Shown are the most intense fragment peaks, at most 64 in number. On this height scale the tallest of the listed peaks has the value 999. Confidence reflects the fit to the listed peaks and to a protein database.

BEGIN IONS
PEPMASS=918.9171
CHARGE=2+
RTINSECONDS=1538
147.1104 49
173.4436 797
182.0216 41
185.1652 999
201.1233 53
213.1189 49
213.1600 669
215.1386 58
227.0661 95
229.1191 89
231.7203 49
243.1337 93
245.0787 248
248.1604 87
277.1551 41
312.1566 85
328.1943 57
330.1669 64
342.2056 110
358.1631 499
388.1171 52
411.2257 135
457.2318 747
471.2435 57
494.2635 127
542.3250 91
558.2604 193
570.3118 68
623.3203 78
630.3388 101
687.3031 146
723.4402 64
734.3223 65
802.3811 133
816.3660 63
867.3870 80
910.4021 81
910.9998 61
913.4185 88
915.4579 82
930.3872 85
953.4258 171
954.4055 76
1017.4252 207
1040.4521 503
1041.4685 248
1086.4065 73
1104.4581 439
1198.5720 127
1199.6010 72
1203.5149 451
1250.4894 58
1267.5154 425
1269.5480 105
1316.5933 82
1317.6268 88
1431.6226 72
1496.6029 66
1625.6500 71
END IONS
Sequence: VIEDIYSSNEEM(+15.99)YTK
Probability: 99%
Other possibilities: n/a
Elemental formula: C79H121N17O31S
Calculated monoisotopic mass: 1835.8135 Da
Precursor error: +3.3 ppm
Share of listed intensity explained: 69%
Bonds covered: 12 of 14
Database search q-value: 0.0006
From protein: ABC transporter, solute-binding protein (potD, D5RAM6)
Location: 51-65
Taxon: Fusobacterium nucleatum
Observed mass: 1835.820 Da
Peak assignments:
y1: 147.11
y2: 248.16
y3: 411.23
y4: 558.26
y5: 687.30
y7: 930.39
y8: 1017.43
y9: 1104.46
y10: 1267.52
b2: 213.16
b3: 342.21
b4: 457.23
b5: 570.31
y4-CH4SO: 494.26
y8-CH4SO: 953.43
y9-CH4SO: 1040.45
y10-CH4SO: 1203.51
y10-NH3: 1250.49
y12-CH4SO: 1431.62
a2: 185.17
precursor-NH3^2: 910.40
int. DI-CO: 201.12
int. IE-CO: 215.14
int. ED-H2O: 227.07
int. DI: 229.12
int. IE: 243.13
int. ED: 245.08
int. IY: 277.16
int. IED: 358.16
int. IEDI: 471.24

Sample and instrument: Sample species: Fusobacterium nucleatum subsp. nucleatum ATCC 23726. Conditions of this sample: strain: ATCC 23726. Proteolysis: trypsin. The measurements used Orbitrap Fusion as the mass spectrometer and HCD for fragmentation.